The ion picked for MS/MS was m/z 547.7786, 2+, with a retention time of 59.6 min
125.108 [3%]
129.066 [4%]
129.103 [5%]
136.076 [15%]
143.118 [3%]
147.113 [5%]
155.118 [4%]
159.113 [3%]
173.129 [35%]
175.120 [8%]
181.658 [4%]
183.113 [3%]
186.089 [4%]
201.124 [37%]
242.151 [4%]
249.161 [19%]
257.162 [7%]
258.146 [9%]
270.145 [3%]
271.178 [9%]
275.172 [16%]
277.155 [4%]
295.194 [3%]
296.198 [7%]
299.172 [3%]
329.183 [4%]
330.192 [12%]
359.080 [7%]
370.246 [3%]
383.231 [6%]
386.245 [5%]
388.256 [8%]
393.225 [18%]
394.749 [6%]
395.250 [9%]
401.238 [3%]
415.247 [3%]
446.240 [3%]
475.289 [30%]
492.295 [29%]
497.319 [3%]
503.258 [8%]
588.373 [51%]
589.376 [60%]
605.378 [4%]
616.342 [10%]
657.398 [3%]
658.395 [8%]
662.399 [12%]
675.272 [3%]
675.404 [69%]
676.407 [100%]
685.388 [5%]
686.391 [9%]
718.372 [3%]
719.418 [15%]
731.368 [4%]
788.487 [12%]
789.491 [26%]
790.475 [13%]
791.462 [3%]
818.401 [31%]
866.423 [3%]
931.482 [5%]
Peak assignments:
mz,ion
136.08,immonium Y
175.12,y1
249.16,a2
277.16,b2
446.24,y4
503.26,y5
616.34,y6
731.37,y7
818.40,y8
931.48,y9
Best candidate: YLSDLGGVDR (90%)
Modifications: none | Molecular formula: C47H75N13O17 | Calculated monoisotopic mass: 1093.5404 Da | Bond coverage: 7 of 9 | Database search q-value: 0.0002 | Protein match: Uncharacterized GMC-type oxidoreductase Rv1279 (Rv1279, P9WMV5) | Protein positions: 406-415 | Taxon: Mycobacterium tuberculosis | Measured neutral mass: 1093.543 Da

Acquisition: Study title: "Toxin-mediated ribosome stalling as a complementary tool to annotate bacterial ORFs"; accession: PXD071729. Taxonomy: Mycobacterium tuberculosis H37Rv. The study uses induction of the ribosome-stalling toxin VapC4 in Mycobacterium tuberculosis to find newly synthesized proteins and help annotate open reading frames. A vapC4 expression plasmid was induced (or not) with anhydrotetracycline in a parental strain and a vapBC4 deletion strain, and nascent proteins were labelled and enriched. Protein cleavage by trypsin. Instrument | Orbitrap Eclipse.